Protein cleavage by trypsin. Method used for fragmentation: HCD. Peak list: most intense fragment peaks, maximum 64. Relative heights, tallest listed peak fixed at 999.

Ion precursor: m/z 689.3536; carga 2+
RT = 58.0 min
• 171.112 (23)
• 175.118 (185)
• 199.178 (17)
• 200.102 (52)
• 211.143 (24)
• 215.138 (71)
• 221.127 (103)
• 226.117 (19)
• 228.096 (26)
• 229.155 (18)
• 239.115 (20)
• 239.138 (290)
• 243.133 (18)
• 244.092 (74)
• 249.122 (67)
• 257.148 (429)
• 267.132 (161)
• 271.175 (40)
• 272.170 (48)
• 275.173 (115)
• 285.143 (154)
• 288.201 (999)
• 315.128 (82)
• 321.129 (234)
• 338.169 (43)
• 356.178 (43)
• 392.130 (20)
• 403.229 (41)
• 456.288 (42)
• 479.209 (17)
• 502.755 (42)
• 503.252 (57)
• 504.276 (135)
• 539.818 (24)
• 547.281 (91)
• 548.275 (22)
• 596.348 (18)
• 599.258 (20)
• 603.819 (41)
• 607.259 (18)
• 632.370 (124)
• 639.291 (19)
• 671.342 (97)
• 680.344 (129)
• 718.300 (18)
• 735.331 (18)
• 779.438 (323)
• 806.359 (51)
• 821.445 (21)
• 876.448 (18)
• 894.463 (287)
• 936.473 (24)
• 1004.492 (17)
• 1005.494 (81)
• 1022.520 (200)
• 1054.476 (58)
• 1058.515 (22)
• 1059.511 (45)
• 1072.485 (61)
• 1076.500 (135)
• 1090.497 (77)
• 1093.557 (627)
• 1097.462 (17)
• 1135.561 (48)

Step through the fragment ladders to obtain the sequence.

Given a precursor m/z of 689.3536 and a charge of 2+, the neutral mass equals 1376.693 Da.

y ions in order from the C-terminus, measured from water plus a proton (19.018):
y1 175.118: +156.100 = R
y2 288.201: +113.083 = L/I
y3 403.229: +115.028 = D
y4 504.276: +101.047 = T
y5 632.370: +128.094 = K
y6 779.438: +147.068 = F
y7 894.463: +115.025 = D
y8 1022.520: +128.057 = Q
y9 1093.557: +71.037 = A
Going from the last y ion to the whole peptide (MH+): 284.14 = possibly F + H, or Q + R

With a proton (1.007) as the starting point, the b ladder from the N-terminus reads:
b2 285.143: +284.136 = possibly F + H
b3 356.178: +71.035 = A
b5 599.258: +243.080 = possibly D + Q, or E + N
b? 1090.497: +491.239 = a gap (residues unknown)
Gap between the last b ion and the whole peptide (MH+, less water): 269.19 = possibly L/I + R

Result: <284.136>AQDFKTDLR, incomplete where a mass is shown. Any L could be I.

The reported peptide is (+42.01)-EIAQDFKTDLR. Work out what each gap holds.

284.136: (+42.01)-EI, 284.137 by calculation
Peptide mass: 1376.694 Da (calculated).

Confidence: near certain
Annotation: 175.118: y1; 200.102: internal-AQ; 244.092: internal-QD; 257.148: a2; 267.132: b2-H2O; 271.175: y2-NH3; 285.143: b2; 288.201: y2; 315.128: internal-AQD; 338.169: b3-H2O; 356.178: b3; 403.229: y3; 502.755: y8-H2O²⁺; 503.252: y8-NH3²⁺; 504.276: y4; 547.281: y9²⁺; 599.258: b5; 603.819: y10²⁺; 632.370: y5; 680.344: precursor-H2O²⁺; 779.438: y6; 876.448: y7-H2O; 894.463: y7; 1005.494: y8-NH3; 1022.520: y8; 1072.485: b9-H2O; 1090.497: b9; 1093.557: y9